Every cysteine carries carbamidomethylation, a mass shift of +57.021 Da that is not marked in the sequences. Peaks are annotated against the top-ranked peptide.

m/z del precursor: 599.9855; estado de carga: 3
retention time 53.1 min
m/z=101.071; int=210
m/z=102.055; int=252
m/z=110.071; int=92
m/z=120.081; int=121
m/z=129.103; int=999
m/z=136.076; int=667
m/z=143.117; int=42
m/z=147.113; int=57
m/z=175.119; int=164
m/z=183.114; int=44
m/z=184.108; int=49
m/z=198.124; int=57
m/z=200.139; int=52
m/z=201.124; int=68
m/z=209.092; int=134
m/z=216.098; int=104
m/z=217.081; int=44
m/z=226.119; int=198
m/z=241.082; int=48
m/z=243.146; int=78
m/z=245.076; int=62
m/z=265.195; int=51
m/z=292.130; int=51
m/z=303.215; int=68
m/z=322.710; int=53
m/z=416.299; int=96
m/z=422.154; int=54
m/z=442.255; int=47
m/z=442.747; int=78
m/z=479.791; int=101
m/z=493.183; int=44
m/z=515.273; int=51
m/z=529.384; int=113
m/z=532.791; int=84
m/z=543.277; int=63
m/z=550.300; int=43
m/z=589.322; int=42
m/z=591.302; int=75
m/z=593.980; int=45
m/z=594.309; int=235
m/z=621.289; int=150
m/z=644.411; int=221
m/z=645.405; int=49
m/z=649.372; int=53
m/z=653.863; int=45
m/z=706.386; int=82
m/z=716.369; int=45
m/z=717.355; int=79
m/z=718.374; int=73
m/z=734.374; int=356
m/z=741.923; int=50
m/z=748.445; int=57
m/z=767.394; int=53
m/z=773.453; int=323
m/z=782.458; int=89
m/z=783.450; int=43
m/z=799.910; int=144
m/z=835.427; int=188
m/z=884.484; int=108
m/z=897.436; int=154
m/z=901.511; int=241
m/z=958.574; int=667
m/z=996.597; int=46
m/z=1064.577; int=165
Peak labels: imm Q at 101.07, imm E at 102.06, imm Y at 136.08, y1 at 175.12, b2-NH3 at 183.11, b2 at 200.14, internal ED-CO at 217.08, internal ED at 245.08, y4^2+ at 265.20, internal YQ at 292.13, y2 at 303.22, y5^2+ at 322.71, y3 at 416.30, internal YEE at 422.15, y7-H2O^2+ at 442.26, y7-NH3^2+ at 442.75, y4 at 529.38, y8^2+ at 532.79, precursor-H2O^3+ at 593.98, precursor-NH3^3+ at 594.31, b5 at 621.29, y5 at 644.41, b6-H2O at 716.37, y11^2+ at 718.37, b6 at 734.37, y6 at 773.45, y12^2+ at 799.91, y13^2+ at 835.43, y7-NH3 at 884.48, b7 at 897.44, y7 at 901.51, y8 at 1064.58
Proposed peptide: KAYEEIYQEDLIKR [very high]
Chemical formula: C81H128N20O26 | Error: +2.1 ppm | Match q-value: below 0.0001 | Precursor neutral mass: 1796.935 Da | Residues the ladder does not order: none

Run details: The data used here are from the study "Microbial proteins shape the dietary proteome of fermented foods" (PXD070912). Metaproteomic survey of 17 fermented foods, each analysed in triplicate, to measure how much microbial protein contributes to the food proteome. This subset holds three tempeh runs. Experimental condition: material: tempeh; extract: SDS lysate, S-Trap tryptic peptides. Digested with trypsin. Instrument: Orbitrap Exploris 480; fragmentation: HCD.